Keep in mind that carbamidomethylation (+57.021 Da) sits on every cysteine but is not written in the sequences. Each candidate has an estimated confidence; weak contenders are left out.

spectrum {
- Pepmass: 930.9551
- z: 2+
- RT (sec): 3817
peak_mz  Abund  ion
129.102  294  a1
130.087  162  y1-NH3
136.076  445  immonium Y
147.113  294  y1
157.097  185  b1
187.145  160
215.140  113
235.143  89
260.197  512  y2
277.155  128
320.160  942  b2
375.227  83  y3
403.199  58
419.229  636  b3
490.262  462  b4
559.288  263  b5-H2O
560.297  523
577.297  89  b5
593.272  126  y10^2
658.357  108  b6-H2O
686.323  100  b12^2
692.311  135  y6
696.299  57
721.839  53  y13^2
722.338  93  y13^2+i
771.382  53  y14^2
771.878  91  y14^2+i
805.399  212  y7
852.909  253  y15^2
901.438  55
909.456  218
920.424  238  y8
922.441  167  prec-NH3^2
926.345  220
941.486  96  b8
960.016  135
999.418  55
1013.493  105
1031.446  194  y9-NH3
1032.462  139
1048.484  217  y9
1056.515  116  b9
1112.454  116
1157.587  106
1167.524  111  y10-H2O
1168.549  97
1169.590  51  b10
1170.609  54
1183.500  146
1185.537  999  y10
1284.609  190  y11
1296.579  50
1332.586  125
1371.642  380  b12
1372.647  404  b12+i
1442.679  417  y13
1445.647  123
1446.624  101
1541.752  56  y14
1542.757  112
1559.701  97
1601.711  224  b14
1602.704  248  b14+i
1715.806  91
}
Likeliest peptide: [Carbamyl]-IYVASVHQDLSDDDIK, probability 99%
Molecular formula: C80H125N21O30
Theoretical neutral mass: 1859.8901 Da
Bonds covered: 14 of 15
Observed mass: 1859.896 Da
Residues whose order the peaks leave open: S11-D12

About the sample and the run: Material from Homo sapiens was analysed. Experimental condition: strain: U2OS; treatment: hydroxyurea; time: 24 h; extract: His10-SUMO-2 conjugate purification (denaturing). Proteins were subjected to digestion with trypsin. Ion dissociation was performed by HCD.